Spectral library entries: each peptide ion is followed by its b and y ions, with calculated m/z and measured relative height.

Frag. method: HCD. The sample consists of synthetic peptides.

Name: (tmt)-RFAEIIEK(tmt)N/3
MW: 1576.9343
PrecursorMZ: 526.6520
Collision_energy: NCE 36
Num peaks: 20
133.06 10 y1
193.64 4 b1 2+
267.17 4 b2 2+
302.69 6 b3 2+
367.21 100 b4 2+
386.27 8 b1
423.27 11 y5 2+
423.76 29 b5 2+
480.30 24 b6 2+
490.32 52 y2
544.82 38 b7 2+
604.38 11 b3
619.36 81 y3
723.45 5 b8 2+
732.45 46 y4
733.42 64 b4
845.53 17 y5
846.50 42 b5
959.59 12 b6
1088.63 21 b7

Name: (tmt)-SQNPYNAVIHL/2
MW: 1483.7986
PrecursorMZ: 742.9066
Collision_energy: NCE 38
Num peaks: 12
269.16 100 y2
317.20 5 b1
382.24 12 y3
445.26 13 b2
481.31 1 y4
559.30 69 b3
656.36 4 b4
819.42 11 b5
933.46 20 b6
1004.50 44 b7
1103.57 31 b8
1216.65 12 b9

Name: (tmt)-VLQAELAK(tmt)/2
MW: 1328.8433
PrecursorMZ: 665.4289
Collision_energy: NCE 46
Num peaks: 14
329.24 100 b1
376.28 40 y1
442.32 43 b2
447.31 34 y2
560.40 24 y3
570.38 51 b3
641.42 23 b4
689.44 12 y4
760.48 14 y5
770.46 36 b5
883.55 7 b6
888.54 5 y6
954.58 2 b7
1001.62 8 y7

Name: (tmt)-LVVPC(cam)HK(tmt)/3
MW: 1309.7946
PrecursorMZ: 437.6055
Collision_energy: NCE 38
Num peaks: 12
257.17 27 y2 2+
337.19 12 y3 2+
343.25 42 b1
376.28 75 y1
385.71 8 y4 2+
435.25 1 y5 2+
442.32 100 b2
513.33 42 y2
541.39 82 b3
673.37 14 y3
770.42 11 y4
798.47 4 b5

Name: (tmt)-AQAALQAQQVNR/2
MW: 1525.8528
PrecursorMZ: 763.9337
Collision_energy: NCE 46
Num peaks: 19
175.12 49 y1
289.16 12 y2
301.21 65 b1
388.23 10 y3
429.27 65 b2
500.30 67 b3
516.29 7 y4
571.34 100 b4
644.35 4 y5
684.42 37 b5
715.38 7 y6
812.48 20 b6
843.44 5 y7
883.52 8 b7
956.53 4 y8
1011.58 3 b8
1027.56 4 y9
1098.60 5 y10
1226.66 3 y11

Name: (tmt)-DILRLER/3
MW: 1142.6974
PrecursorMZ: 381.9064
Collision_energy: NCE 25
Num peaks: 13
175.12 26 y1
209.13 3 y3 2+
287.18 2 y4 2+
304.16 8 y2
343.72 3 y5 2+
345.20 50 b1
364.24 17 b4 2+
400.26 100 y6 2+
417.25 25 y3
420.78 5 b5 2+
458.28 47 b2
485.30 35 b6 2+
571.37 8 b3

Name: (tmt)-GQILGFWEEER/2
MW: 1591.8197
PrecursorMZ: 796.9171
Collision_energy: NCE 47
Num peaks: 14
175.12 78 y1
287.19 51 b1
304.16 44 y2
415.25 100 b2
433.20 13 y3
528.33 39 b3
562.25 4 y4
641.42 18 b4
698.44 31 b5
748.33 2 y5
845.51 8 b6
895.39 1 y6
952.42 3 y7
1065.50 2 y8

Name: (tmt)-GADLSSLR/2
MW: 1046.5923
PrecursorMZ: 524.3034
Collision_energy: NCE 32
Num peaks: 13
175.12 67 y1
287.19 4 b1
288.20 5 y2
375.24 2 y3
462.27 4 y4
473.26 100 b3
575.35 100 y5
586.34 16 b4
673.37 21 b5
690.38 5 y6
760.40 51 b6
761.42 16 y7
873.49 24 b7

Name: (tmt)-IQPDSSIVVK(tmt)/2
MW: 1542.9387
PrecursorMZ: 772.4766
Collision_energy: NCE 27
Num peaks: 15
343.25 64 b1
376.28 62 y1
471.31 100 b2
475.34 28 y2
574.41 19 y3
601.35 6 y9 2+
683.39 47 b4
687.50 9 y4
857.46 11 b6
861.56 39 y6
970.54 17 b7
1069.61 17 b8
1073.64 75 y8
1168.68 22 b9
1201.70 29 y9

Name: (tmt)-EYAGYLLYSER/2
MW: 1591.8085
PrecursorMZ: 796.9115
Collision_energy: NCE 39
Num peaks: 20
175.12 92 y1
304.16 12 y2
334.17 16 y5 2+
359.21 81 b1
391.19 13 y3
522.28 35 b2
554.26 14 y4
593.31 27 b3
650.33 62 b4
667.34 12 y5
780.43 10 y6
813.40 100 b5
926.48 70 b6
943.49 5 y7
1000.51 16 y8
1039.57 25 b7
1071.55 18 y9
1202.63 4 b8
1234.61 23 y10
1418.70 5 b10

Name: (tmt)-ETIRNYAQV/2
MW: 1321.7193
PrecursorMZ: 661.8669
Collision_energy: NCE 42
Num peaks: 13
118.09 13 y1
246.14 19 y2
359.21 72 b1
365.23 61 b4 2+
422.25 48 b5 2+
460.26 100 b2
503.78 30 b6 2+
539.30 46 b7 2+
573.34 76 b3
603.33 39 b8 2+
750.39 11 y6
863.47 19 y7
964.52 50 y8

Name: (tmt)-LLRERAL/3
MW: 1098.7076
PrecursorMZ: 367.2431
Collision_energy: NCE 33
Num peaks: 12
132.10 20 y1
203.14 7 y2
306.72 25 b3 2+
322.70 9 y5 2+
343.25 100 b1
359.24 20 y3
371.24 12 b4 2+
379.24 25 y6 2+
449.30 7 b5 2+
456.34 22 b2
484.81 3 b6 2+
488.28 38 y4

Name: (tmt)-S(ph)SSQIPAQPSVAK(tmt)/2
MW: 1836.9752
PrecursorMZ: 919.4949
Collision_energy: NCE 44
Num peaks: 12
376.28 93 y1
397.17 24 b1
447.31 91 y2
484.20 4 b2
546.38 27 y3
633.41 21 y4
699.29 13 b4
730.47 100 y5
812.38 7 b5
858.52 4 y6
929.56 4 y7
1026.61 14 y8

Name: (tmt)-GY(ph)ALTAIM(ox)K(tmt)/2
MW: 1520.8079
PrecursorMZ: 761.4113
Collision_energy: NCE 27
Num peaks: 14
287.19 31 b1
376.28 100 y1
523.31 69 y2
530.22 41 b2
601.26 37 b3
636.40 54 y3
707.43 78 y4
714.34 87 b4
808.48 50 y5
815.39 39 b5
886.43 37 b6
992.60 17 y7
999.51 77 b7
1146.55 21 b8